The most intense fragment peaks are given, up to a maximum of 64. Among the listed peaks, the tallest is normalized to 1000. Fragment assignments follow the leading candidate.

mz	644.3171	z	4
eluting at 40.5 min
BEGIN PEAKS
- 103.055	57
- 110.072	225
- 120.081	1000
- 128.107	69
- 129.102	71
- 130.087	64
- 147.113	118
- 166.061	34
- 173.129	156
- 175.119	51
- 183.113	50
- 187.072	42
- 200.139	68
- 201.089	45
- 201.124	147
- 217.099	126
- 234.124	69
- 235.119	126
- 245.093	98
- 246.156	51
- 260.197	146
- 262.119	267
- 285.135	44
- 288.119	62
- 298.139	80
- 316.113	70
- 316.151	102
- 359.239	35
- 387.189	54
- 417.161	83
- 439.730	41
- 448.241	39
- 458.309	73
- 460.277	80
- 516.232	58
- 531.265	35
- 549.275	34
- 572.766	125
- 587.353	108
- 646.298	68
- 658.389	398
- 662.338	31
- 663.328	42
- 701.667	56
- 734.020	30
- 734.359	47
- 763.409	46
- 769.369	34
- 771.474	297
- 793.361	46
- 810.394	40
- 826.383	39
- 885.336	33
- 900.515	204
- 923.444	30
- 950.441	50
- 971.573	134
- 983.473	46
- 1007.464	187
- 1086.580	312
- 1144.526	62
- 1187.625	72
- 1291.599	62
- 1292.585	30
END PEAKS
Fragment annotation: 147.113 = y1 +K; 260.197 = y2 +I; 460.277 = y4 +AE; 662.338 = y6 +SD; 950.441 = y10; 1007.464 = y11 +G; 1144.526 = y12 +H; 572.766 = y12^2; 1291.599 = y13 +F; 646.298 = y13^2; 769.369 = y15^2 +FV; 826.383 = y16^2 +N; 983.473 = y19^2 +NSL; 701.667 = y20^3 +H; 734.020 = y21^3 +P; 262.119 = b2 +FN; 810.394 = b7; 129.102 = y1-18; 130.087 = y1-17; 245.093 = b2-17; 793.361 = b7-17; 234.124 = a2; 173.129 = int. SL-28; 183.113 = int. SL-18; 187.072 = int. DA; 201.089 = int. AE; 201.124 = int. SL; 235.119 = int. PH; 285.135 = int. FH; 316.113 = int. DAE; 549.275 = int. PHNSL; 110.072 = immonium H; 120.081 = immonium F; 734.359 = y21^3 13C
Hits:
#1 FNLPHNSLNFVFHGGSGSSDAEIK | 0.99
Modifications: none | Formula: C115H168N32O36 | Precursor mass error: +3.6 ppm | Share of listed intensity explained: 57% | Cleavages seen: 15 of 23 | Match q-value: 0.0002 | Observed mass: 2573.239 Da

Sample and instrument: Digestion: trypsin. MS/MS acquired on Q Exactive.